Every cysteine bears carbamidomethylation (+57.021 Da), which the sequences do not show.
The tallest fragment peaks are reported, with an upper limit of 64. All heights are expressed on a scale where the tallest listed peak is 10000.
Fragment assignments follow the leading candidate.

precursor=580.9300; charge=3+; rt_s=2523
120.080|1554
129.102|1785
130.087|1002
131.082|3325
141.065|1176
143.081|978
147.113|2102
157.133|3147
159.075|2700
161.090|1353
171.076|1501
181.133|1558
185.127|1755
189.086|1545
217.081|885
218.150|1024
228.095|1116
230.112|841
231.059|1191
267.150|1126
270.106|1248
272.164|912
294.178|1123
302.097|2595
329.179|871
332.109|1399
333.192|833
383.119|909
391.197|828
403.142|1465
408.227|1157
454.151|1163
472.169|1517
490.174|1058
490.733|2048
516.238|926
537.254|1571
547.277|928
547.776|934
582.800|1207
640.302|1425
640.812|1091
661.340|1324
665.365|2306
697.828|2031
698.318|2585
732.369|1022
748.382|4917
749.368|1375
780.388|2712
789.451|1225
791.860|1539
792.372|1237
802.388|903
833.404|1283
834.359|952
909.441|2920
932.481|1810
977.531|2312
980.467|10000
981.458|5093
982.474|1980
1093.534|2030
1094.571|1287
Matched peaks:
  147.113 y_1+
  294.178 y_2+
  408.227 y_3+
  665.365 y_5+
  780.388 y_6+
  909.441 y_7+
  980.467 y_8+
  490.733 y_8++
  1093.534 y_9+
  547.277 y_9++
  582.800 y_10++
  640.302 y_11++
  697.828 y_12++
  791.860 y_14++
  159.075 b_2+
  129.102 y_1-H2O+
  130.087 y_1-NH3+
  391.197 y_3-NH3+
  141.065 b_2-H2O+
  228.095 b_3-H2O+
  131.082 a_2+
  157.133 internal-AI-CO
  161.090 internal-TS-CO
  171.076 internal-TS-H2O
  185.127 internal-AI
  189.086 internal-TS
  217.081 internal-TD
  231.059 internal-DD
  302.097 internal-DDA
  332.109 internal-TDD
  120.080 F immonium
  547.776 y_9++ iso1
Proposed peptide: GTSTDDAIAEDKENFK (0.90)
Chemical formula: C72H113N19O31 | Explained intensity: 57% | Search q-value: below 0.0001 | From protein: Protein EMP47 (EMP47, P43555) | Location: 359-374 | Organism: Saccharomyces cerevisiae | Measured neutral mass: 1739.768 Da

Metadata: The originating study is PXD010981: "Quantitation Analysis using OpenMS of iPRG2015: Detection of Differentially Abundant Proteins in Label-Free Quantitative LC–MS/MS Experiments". Species sampled: Saccharomyces cerevisiae. Sample details: strain: S288c (ATCC 204508); material: tryptic digest of whole cells with spiked-in protein digests; spike-in mixture: sample 1. Enzyme used for proteolysis: trypsin. The instrument was Q Exactive, and the fragmentation method was HCD.